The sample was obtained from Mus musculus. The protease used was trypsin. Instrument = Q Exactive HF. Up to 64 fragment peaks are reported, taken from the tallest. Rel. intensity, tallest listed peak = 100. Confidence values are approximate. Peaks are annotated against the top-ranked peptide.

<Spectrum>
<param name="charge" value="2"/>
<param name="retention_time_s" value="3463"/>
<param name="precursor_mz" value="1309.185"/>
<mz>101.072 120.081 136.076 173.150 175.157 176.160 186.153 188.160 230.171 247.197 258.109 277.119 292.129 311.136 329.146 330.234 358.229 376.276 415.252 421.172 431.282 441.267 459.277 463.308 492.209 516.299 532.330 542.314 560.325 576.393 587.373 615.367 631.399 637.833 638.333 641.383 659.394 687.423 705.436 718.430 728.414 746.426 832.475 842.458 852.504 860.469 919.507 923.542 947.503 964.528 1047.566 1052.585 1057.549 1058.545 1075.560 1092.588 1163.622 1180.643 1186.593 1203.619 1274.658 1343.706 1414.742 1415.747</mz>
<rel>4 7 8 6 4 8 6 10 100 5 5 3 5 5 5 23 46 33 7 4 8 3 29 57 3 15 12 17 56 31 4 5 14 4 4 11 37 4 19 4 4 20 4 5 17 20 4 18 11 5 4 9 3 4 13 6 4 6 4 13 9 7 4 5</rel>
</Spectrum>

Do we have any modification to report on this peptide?
Yep: a TMT 6/10/11-plex tag on the N-terminus and a TMT 6/10/11-plex tag on K19.

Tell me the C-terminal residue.
Lysine, written K.

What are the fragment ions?
376.276 y1 | 463.308 y2 | 576.393 y3 | 705.436 y4 | 852.504 y5 | 923.542 y6 | 1052.585 y7 | 1180.643 y8 | 1343.706 y9 | 1414.742 y10 | 358.229 b1 | 459.277 b2 | 560.325 b3 | 659.394 b4 | 746.426 b5 | 860.469 b6 | 947.503 b7 | 1075.560 b8 | 1203.619 b9 | 1274.658 b10 | 687.423 y4-H2O | 1163.622 y8-NH3 | 441.267 b2-H2O | 542.314 b3-H2O | 641.383 b4-H2O | 728.414 b5-H2O | 842.458 b6-H2O | 1057.549 b8-H2O | 1186.593 b9-NH3 | 330.234 a1 | 431.282 a2 | 532.330 a3 | 631.399 a4 | 718.430 a5 | 832.475 a6 | 919.507 a7 | 1047.566 a8 | 258.109 int. QE | 277.119 int. FE | 292.129 int. YQ | 311.136 int. QEA-H2O | 329.146 int. QEA | 421.172 int. YQE | 492.209 int. AYQE | 101.072 imm(Q) | 120.081 imm(F) | 136.076 imm(Y) | 230.171 tag ion | 1058.545 b8-H2O isotope | 1415.747 y10 isotope

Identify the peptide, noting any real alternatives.
* [TMT6plex]-QTTVSNSQQAYQEAFEISK[TMT6plex] (near certain, 99%)